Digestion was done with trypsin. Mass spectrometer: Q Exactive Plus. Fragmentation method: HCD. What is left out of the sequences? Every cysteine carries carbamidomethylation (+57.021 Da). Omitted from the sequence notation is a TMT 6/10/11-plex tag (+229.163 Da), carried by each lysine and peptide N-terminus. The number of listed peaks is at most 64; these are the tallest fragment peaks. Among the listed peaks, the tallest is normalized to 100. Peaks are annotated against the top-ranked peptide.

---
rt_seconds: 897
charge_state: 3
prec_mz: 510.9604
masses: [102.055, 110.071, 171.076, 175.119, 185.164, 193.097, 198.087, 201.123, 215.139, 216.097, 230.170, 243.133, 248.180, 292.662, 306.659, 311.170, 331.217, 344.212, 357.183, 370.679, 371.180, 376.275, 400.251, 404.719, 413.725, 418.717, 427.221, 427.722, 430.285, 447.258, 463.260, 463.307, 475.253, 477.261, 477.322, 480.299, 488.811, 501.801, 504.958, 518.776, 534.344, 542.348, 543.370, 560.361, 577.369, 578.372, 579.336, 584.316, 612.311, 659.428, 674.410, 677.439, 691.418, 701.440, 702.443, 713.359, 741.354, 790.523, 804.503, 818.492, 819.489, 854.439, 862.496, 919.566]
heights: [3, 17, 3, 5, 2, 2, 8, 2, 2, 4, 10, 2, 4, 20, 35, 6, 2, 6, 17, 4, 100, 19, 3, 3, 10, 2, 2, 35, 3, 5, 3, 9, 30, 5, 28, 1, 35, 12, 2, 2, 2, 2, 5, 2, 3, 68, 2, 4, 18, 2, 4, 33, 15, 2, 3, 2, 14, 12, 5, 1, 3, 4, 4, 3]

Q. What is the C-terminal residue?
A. The residue is lysine (K).

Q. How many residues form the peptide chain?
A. Residues: 9.

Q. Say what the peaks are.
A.
Imm-E 102.055
Imm-H 110.071
internal VT 201.123
internal EL-CO 215.139
whole tag 230.170
internal EL 243.133
b3++ 306.659
b1+ 344.212
b4++ 371.180
y1+ 376.275
b5-H2O++ 418.717
b5++ 427.722
a2+ 447.258
b2+ 475.253
b6++ 477.261
y2+ 477.322
p-H2O+++ 504.958
b7-H2O++ 518.776
y3-H2O+ 560.361
y3+ 578.372
a3+ 584.316
b3+ 612.311
y4-H2O+ 659.428
y4+ 677.439
a4+ 713.359
b4+ 741.354
y5+ 790.523
b5+ 854.439
y6+ 919.566

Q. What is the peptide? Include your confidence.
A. NMHELVTTK
Chance of being right: 99%
Alternative assignments: none

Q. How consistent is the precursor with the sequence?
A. m/z (calc) = 510.9620; error = -3.1 ppm.

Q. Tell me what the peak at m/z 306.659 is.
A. The peak at m/z 306.659 is assigned to b3++, which represents the first 3 residues (NMH), charge 2+.

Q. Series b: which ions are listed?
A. b1, b2, b3, b4, b5 and b6.

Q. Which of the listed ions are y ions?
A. y1, y2, y3, y4, y5 and y6.